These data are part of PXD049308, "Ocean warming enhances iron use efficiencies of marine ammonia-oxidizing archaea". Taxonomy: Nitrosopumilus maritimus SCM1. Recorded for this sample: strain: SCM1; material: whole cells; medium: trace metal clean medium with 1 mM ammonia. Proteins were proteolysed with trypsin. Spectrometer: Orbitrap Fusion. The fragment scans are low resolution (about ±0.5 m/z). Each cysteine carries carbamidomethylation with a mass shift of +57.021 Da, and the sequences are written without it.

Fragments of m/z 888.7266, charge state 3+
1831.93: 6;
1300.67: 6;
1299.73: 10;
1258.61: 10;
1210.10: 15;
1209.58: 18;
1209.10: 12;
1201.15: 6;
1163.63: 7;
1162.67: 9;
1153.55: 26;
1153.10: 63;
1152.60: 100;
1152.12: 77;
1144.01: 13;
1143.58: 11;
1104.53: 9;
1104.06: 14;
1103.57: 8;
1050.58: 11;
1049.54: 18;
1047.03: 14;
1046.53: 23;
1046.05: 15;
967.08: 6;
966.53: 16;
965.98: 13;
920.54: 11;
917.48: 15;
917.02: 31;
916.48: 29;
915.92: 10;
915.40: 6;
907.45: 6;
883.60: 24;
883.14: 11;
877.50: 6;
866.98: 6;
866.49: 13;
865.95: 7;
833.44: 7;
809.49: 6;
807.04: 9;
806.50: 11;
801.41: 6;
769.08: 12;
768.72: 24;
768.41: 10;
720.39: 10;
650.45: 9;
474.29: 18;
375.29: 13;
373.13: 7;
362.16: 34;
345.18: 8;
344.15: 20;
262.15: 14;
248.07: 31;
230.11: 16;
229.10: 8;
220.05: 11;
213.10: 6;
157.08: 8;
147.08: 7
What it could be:
1. CSNPDCVTNSTEHIESIMDVIDK: 99%
Mods: only the fixed ones
Calculated mass: 2663.1513 Da
Error: +2.5 ppm
Explained intensity: 45%
Cleavages seen: 16 of 22
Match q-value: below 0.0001
Order taken from the database: C1-S2, N9-E12, S16-I17, M18-D19
What each peak is: y1 at 147.08 | a2 at 220.05 | b2-H2O at 230.11 | b2 at 248.07 | y2 at 262.15 | b3-H2O at 344.15 | b3 at 362.16 | y3 at 375.29 | y4 at 474.29 | y11++ at 650.45 | y6 at 720.39 | y20+++ at 768.72 | y21+++ at 806.50 | y15++ at 865.95 | b16++ or y16++ at 916.48 | y8 at 920.54 | y17++ at 965.98 | y18++ at 1046.05 | y9 at 1049.54 | y9 iso1 at 1050.58 | y19++ at 1103.57 | y20++ at 1152.12 | y10 at 1162.67 | y10 iso1 at 1163.63 | y21++ at 1209.10 | y11 at 1299.73 | y11 iso1 at 1300.67 | y16 at 1831.93